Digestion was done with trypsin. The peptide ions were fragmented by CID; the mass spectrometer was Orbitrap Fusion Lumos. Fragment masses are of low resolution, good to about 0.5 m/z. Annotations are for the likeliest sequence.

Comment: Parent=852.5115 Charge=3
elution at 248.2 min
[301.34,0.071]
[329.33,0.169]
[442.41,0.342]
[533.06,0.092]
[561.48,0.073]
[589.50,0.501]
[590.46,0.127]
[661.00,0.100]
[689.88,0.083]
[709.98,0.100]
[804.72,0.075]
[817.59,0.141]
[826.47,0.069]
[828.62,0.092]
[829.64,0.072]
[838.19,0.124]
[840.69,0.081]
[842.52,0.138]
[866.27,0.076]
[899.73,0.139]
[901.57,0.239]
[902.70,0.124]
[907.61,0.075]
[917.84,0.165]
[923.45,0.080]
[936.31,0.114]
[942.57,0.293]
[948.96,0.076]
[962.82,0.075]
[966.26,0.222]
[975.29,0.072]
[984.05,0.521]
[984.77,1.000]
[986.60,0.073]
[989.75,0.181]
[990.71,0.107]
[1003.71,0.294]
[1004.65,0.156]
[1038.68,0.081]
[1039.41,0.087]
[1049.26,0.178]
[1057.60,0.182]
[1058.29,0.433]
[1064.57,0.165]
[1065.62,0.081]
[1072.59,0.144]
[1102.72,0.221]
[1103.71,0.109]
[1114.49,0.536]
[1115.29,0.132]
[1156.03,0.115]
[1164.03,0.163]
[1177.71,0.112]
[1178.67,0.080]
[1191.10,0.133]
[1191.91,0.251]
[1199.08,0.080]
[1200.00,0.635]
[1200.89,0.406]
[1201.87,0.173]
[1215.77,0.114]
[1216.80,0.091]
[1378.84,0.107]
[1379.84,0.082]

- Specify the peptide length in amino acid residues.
  Its length is 18 residues.

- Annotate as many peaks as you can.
  817.59: y5
1003.71: y6 +W
1102.72: y7 +V
1215.77: y8 +L
1378.84: y9 +Y
689.88: y9++
984.05: y15++
1057.60: y16++ +F
1114.49: y17++ +L
329.33: b1 +[+229.1629]-V
442.41: b2 +L
901.57: b7
1064.57: b8 +Y
1177.71: b9 +L
1156.03: b16++
986.60: y6-NH3
975.29: y15-H2O++
826.47: b6-H2O
301.34: a1
561.48: a3
589.50: b3 or b9++
902.70: b7 isotope
1004.65: y6 isotope
1065.62: b8 isotope
1103.71: y7 isotope
1178.67: b9 isotope
1216.80: y8 isotope
1379.84: y9 isotope

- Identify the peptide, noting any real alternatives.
  [+229.1629]-VLFPGTGYLYLVWK[+229.1629]TLAR (secure)

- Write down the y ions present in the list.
  y5, y6, y7, y8, y9, y15, y16 and y17.